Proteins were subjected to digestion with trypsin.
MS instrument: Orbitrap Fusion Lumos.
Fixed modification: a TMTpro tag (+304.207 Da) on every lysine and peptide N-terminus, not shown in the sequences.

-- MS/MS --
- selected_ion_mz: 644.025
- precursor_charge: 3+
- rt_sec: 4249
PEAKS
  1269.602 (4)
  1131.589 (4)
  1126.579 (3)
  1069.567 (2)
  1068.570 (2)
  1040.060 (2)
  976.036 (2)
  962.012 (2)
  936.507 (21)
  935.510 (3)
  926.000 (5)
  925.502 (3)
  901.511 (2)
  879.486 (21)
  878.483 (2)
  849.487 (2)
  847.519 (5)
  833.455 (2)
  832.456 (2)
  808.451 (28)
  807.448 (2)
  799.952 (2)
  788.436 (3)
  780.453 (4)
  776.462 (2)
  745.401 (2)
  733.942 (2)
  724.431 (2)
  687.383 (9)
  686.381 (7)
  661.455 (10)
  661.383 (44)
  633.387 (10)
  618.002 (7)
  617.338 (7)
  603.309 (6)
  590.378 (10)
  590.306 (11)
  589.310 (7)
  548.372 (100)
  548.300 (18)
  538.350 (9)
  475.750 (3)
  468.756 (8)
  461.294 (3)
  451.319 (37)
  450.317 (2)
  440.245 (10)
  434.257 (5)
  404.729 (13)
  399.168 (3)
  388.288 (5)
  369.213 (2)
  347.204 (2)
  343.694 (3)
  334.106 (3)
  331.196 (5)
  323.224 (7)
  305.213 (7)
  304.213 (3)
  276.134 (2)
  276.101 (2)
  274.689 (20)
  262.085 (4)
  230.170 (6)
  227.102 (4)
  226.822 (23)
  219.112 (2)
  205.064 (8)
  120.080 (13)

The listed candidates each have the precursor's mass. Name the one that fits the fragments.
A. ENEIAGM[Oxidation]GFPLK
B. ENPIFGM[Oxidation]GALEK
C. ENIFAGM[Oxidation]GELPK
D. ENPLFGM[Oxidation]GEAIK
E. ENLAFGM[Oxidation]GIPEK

C
Counting the matched b and y ions gives 5 for A, 3 for B, 12 for C, 3 for D and 7 for E.

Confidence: 99%
Peak identities: 120.080 = imm(F), 205.064 = internal GM[Oxidation], 219.112 = internal FA, 262.085 = internal GM[Oxidation]G, 274.689 = y2 2+, 276.101 = internal AGM[Oxidation], 276.134 = internal FAG, 305.213 = whole tag, 334.106 = internal M[Oxidation]GE, 434.257 = b1, 451.319 = y1, 548.300 = b2, 548.372 = y2, 633.387 = a3, 661.383 = b3, 661.455 = y3, 780.453 = a4, 808.451 = b4, 847.519 = y5, 879.486 = b5, 936.507 = b6, 1269.602 = b9